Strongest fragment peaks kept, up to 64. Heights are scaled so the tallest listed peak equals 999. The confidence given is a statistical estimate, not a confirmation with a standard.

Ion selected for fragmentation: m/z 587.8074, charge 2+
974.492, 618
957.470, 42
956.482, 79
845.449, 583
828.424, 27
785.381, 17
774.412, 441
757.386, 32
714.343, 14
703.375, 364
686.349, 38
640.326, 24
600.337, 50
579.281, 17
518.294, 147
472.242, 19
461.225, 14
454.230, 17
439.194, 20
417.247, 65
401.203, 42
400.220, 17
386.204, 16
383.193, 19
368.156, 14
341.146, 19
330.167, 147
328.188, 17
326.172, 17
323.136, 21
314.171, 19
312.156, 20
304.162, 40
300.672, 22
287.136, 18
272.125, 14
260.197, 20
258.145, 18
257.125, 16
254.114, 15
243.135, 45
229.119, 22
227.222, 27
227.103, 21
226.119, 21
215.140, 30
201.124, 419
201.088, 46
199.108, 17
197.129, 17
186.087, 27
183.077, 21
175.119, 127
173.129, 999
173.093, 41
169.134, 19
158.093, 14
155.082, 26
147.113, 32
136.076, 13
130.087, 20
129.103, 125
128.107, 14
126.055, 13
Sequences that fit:
* SLEAANATLER (0.99)
Mods: none | Calculated monoisotopic mass: 1173.5990 Da | Error: +1.1 ppm | Bond coverage: 8 of 10 | Observed mass: 1173.600 Da
Explained peaks: 175.119 is y1+ +R, 304.162 is y2+ +E, 417.247 is y3+ +L, 518.294 is y4+ +T, 703.375 is y6+ +NA, 774.412 is y7+ +A, 845.449 is y8+ +A, 974.492 is y9+ +E, 201.124 is b2+ +SL, 330.167 is b3+ +E, 401.203 is b4+ +A, 472.242 is b5+ +A, 158.093 is y1-NH3+, 287.136 is y2-NH3+, 400.220 is y3-NH3+, 686.349 is y6-NH3+, 757.386 is y7-NH3+, 828.424 is y8-NH3+, 956.482 is y9-H2O+, 957.470 is y9-NH3+, 312.156 is b3-H2O+, 383.193 is b4-H2O+, 454.230 is b5-H2O+, 173.129 is a2+, 155.082 is internal AT-H2O, 173.093 is internal AT, 183.077 is internal EA-H2O, 186.087 is internal AN, 197.129 is internal TL-H2O, 201.088 is internal EA, 215.140 is internal TL, 243.135 is internal LE, 254.114 is internal EAA-H2O, 257.125 is internal AAN, 272.125 is internal EAA, 314.171 is internal LEA

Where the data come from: Source species: Danio rerio. Cleavage enzyme: trypsin. Tandem mass spectra were obtained by HCD.